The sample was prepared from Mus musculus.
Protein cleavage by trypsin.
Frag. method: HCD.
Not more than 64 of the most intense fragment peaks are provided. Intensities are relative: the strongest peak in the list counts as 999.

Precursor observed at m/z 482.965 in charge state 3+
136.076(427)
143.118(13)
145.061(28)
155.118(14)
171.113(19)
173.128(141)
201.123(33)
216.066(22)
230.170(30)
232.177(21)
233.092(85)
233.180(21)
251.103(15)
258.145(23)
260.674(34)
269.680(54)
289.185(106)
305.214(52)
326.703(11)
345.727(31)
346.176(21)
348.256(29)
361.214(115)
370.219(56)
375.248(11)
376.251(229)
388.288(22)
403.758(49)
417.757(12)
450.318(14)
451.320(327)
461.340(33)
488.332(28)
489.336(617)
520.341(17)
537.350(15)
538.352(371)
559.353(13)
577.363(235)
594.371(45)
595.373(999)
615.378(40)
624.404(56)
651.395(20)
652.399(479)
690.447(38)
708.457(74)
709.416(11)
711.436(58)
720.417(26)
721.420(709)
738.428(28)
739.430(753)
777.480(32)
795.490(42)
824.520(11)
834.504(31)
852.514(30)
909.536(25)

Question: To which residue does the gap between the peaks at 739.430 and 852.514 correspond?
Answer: A gap of 113.084 fits leucine or isoleucine (L/I), residue mass 113.084.

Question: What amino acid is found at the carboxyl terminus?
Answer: K (lysine).

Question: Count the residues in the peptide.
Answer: A total of 8 residues.

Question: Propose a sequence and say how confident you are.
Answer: [TMTpro]-ALYSLGSK[TMTpro]
Estimated probability: 99%

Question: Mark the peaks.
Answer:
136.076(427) Imm-Y
143.118(13) int. LG-CO
145.061(28) int. GS
155.118(14) ?
171.113(19) int. LG
173.128(141) int. SL-CO
201.123(33) int. SL
216.066(22) ?
230.170(30) ?
232.177(21) ?
233.092(85) int. YS-H2O
233.180(21) ?
251.103(15) int. YS
258.145(23) int. SLG
260.674(34) y2-H2O++
269.680(54) y2++
289.185(106) y3-H2O++
305.214(52) whole tag
326.703(11) ?
345.727(31) y4-H2O++
346.176(21) ?
348.256(29) a1
361.214(115) ?
370.219(56) ?
375.248(11) ?
376.251(229) b1
388.288(22) ?
403.758(49) ?
417.757(12) ?
450.318(14) ?
451.320(327) y1
461.340(33) a2
488.332(28) ?
489.336(617) b2
520.341(17) y2-H2O
537.350(15) ?
538.352(371) y2
559.353(13) ?
577.363(235) y3-H2O
594.371(45) ?
595.373(999) y3
615.378(40) ?
624.404(56) a3
651.395(20) ?
652.399(479) b3
690.447(38) y4-H2O
708.457(74) y4
709.416(11) ?
711.436(58) a4
720.417(26) ?
721.420(709) b4-H2O
738.428(28) ?
739.430(753) b4
777.480(32) y5-H2O
795.490(42) y5
824.520(11) a5
834.504(31) b5-H2O
852.514(30) b5
909.536(25) b6

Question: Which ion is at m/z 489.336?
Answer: m/z 489.336 is due to b2, that is, the first 2 residues (AL), charge 1+.

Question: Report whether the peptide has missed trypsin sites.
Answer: Missed cleavages: none.

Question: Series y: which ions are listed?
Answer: y1, y2, y3, y4 and y5.